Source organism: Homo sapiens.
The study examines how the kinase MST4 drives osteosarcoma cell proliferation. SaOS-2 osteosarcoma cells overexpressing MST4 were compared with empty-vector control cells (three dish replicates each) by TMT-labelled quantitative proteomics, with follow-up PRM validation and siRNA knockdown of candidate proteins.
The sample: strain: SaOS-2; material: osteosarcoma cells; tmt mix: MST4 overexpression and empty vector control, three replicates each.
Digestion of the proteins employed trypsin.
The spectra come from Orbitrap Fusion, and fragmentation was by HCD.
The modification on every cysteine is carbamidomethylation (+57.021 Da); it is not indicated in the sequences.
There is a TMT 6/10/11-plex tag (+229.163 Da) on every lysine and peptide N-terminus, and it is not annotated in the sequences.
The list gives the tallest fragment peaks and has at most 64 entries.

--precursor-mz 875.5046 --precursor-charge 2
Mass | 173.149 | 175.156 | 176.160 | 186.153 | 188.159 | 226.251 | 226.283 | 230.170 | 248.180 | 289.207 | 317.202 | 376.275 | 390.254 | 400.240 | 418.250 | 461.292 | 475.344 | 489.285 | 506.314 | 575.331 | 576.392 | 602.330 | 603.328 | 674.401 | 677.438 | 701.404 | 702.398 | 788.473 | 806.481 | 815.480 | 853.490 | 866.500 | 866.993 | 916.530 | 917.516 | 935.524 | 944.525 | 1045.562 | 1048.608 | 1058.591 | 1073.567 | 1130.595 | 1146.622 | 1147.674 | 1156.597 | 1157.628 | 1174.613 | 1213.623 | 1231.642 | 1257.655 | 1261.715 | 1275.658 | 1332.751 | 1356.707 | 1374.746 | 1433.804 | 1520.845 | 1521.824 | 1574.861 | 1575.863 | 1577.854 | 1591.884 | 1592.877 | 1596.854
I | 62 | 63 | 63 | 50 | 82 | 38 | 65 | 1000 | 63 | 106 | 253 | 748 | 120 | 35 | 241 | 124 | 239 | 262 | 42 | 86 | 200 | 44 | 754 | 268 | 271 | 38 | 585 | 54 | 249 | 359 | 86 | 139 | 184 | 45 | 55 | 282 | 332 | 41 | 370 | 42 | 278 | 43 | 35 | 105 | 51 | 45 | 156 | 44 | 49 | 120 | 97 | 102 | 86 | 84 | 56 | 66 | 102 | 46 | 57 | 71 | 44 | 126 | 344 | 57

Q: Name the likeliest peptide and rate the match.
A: STANVLEETTVK - 99%

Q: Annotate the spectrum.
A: 230.17 (tag ion) | 289.21 (a1) | 317.20 (b1) | 376.28 (y1) | 390.25 (a2) | 400.24 (b2-H2O) | 418.25 (b2) | 461.29 (a3) | 475.34 (y2) | 489.29 (b3) | 575.33 (a4) | 576.39 (y3) | 603.33 (b4) | 674.40 (a5) | 677.44 (y4) | 702.40 (b5) | 788.47 (y5-H2O) | 806.48 (y5) | 815.48 (b6) | 866.50 (parent-H2O^2+) | 866.99 (parent-NH3^2+) | 916.53 (a7) | 917.52 (y6-H2O) | 935.52 (y6) | 944.53 (b7) | 1048.61 (y7) | 1073.57 (b8) | 1146.62 (a9) | 1147.67 (y8) | 1156.60 (b9-H2O) | 1174.61 (b9) | 1257.66 (b10-H2O) | 1261.72 (y9) | 1275.66 (b10) | 1332.75 (y10) | 1356.71 (b11-H2O) | 1433.80 (y11)

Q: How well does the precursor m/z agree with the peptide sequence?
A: The deviation from the calculated m/z of 875.5036 is +1.2 ppm.